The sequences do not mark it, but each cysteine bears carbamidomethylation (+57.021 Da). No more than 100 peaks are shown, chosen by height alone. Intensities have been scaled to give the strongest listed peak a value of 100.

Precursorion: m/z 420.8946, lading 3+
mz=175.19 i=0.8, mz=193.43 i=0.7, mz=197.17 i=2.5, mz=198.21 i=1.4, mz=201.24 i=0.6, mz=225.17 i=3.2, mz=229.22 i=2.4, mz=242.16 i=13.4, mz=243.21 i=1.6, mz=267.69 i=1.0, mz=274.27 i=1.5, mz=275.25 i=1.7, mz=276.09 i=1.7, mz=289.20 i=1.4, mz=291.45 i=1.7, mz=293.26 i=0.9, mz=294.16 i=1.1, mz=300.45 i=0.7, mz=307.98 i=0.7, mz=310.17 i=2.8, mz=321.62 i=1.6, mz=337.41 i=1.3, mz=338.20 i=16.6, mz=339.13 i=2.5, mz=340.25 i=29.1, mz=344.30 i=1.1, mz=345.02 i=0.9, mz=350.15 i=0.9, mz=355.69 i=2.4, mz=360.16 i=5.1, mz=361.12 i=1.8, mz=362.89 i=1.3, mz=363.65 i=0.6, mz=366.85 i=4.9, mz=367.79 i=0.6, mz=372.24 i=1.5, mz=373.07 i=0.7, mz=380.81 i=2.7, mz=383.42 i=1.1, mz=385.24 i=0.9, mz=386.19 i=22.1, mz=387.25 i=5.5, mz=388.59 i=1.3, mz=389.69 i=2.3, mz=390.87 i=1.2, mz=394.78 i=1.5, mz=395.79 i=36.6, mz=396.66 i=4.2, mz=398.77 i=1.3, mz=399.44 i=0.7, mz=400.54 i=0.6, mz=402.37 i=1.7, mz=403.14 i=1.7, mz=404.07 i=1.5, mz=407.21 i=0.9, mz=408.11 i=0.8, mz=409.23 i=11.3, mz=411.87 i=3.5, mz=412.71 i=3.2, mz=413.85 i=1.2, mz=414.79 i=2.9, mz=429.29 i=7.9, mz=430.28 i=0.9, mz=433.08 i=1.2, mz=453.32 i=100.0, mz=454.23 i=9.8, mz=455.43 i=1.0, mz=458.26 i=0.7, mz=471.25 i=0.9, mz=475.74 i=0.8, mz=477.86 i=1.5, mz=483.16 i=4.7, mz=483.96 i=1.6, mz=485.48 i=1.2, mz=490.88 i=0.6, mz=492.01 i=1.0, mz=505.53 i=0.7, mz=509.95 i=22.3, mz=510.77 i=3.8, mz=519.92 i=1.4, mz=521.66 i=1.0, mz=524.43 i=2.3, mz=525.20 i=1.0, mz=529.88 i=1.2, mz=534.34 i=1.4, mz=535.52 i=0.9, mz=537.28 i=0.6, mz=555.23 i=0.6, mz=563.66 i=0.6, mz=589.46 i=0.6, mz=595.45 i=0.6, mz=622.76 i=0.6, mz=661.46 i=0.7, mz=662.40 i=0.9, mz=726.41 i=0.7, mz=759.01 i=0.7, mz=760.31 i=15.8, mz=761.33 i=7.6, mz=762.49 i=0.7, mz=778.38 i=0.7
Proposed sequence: EILDAHVPPGGR
Estimated probability: 99%
Not ruled out: none found
Calculated monoisotopic mass: 1259.6622 Da | Intensity explained: 69% | Cleavages seen: 6 of 11 | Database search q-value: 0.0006 | Precursor neutral mass: 1259.662 Da
Assigned peaks:
225.17 b2-H2O
242.16 y5^2
338.20 b3-H2O
340.25 b6^2 or y10^3
360.16 y7^2
380.81 b7-H2O^2
386.19 y4
387.25 y4 iso1
389.69 b7^2
395.79 y8^2
429.29 b8-H2O^2
453.32 y9^2
483.16 y5
509.95 y10^2
760.31 b7-H2O
761.33 b7-H2O iso1

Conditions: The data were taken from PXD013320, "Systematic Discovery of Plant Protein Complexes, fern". The sample comes from Ceratopteris richardii. Recorded for this sample: run type: fraction series; material: frond extract; extract: native extract, size exclusion chromatography. Proteins were cut into peptides with trypsin. Data were collected on Orbitrap Fusion. Fragment m/z values are accurate only to about 0.5.